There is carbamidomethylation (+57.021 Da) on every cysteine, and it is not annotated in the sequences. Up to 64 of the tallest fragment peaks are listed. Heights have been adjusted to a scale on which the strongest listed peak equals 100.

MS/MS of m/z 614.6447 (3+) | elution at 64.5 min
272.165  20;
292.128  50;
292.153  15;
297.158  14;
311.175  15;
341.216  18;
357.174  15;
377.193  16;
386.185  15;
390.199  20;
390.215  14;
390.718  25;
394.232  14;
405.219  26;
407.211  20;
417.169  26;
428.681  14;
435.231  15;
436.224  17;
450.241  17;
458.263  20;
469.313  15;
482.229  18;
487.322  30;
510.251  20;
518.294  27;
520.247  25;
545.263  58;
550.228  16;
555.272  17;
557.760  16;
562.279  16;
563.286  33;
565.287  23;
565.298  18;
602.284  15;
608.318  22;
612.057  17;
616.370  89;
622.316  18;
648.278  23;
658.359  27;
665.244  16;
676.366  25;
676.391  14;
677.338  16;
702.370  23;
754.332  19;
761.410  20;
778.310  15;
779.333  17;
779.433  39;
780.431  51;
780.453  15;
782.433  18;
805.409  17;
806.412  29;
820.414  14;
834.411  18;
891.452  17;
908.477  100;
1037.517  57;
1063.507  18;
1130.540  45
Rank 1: SAIYQLEEEYENLLK
Probability correct: 99%
PTMs: none
Precursor error: +1.5 ppm
Matched intensity: 41%
Bond coverage: 9 of 14
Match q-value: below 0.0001
Measured neutral mass: 1840.912 Da
Residues whose order the peaks leave open: S1-I3, N12-K15
Matched peaks: 272.165 is b3, 390.215 is y6²⁺, 435.231 is b4, 469.313 is y4-H2O, 487.322 is y4, 510.251 is y8-H2O²⁺, 520.247 is internal-YENL, 545.263 is b5-H2O, 563.286 is b5, 616.370 is y5, 658.359 is b6-H2O, 676.366 is b6, 761.410 is y6-H2O, 779.433 is y6, 805.409 is b7, 891.452 is y7-NH3, 908.477 is y7, 1037.517 is y8, 1063.507 is b9

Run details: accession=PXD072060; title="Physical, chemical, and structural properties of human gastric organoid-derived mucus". The study covers Homo sapiens and Sus scrofa domesticus. Protease: trypsin. The experiment used Bruker Daltonics timsTOF series as its mass spectrometer.